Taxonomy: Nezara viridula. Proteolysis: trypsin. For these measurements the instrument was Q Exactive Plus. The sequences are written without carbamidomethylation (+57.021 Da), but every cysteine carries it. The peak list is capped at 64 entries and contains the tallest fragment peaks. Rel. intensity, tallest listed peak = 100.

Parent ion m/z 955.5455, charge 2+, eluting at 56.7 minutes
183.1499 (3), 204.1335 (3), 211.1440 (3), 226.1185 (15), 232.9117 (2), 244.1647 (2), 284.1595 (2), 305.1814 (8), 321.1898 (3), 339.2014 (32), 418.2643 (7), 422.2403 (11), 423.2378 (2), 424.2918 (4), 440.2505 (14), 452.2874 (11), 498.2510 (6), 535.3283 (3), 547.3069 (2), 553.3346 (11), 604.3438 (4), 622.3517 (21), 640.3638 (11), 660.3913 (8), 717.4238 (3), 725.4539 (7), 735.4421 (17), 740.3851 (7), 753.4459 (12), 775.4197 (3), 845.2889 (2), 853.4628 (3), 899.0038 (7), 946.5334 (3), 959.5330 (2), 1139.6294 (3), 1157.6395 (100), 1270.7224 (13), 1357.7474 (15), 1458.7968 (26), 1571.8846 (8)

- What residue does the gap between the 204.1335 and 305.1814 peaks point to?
  The gap comes to 101.0479. The residue that fits is threonine (T), residue mass 101.0477.

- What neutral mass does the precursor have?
  M = (m/z − 1.00728) × 2 = 1909.076 Da.

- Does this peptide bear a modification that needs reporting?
  No, none.

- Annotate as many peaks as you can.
  - 1157.6395: y11+
- 339.2014: b3+
- 1458.7968: y14+
- 622.3517: b6-H2O+
- 735.4421: b7-H2O+
- 1357.7474: y13+
- 226.1185: int PQ
- 440.2505: int PQLT
- 1270.7224: y12+
- 753.4459: b7+
- 640.3638: b6+
- 452.2874: b4+
- 553.3346: b5+
- 305.1814: y3+
- 1571.8846: y15+
- 660.3913: y6+
- 725.4539: a7+
- 899.0038: y17++
- 418.2643: y4+
- 498.2510: int PTALD
- 424.2918: a4+
- 211.1440: b2+
- 775.4197: y7+
- 204.1335: y2+
- 183.1499: a2+
- 946.5334: p-H2O++
- 1139.6294: y11-H2O+
- 321.1898: b3-H2O+
- 959.5330: y9+
- 547.3069: y5+

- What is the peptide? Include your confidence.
  LPQLTSIPTALDLELTGK 99%

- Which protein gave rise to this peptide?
  Trifunctional enzyme subunit alpha, mitochondrial (NEZAVI_LOCUS6048, A0A9P0H5L4), residues 186 to 203.

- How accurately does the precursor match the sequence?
  Calculated m/z 955.5459 implies an error of -0.4 ppm.

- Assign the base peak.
  The identity of the m/z 1157.6395 peak is y11+: the last 11 residues (PTALDLELTGK), charge 1+.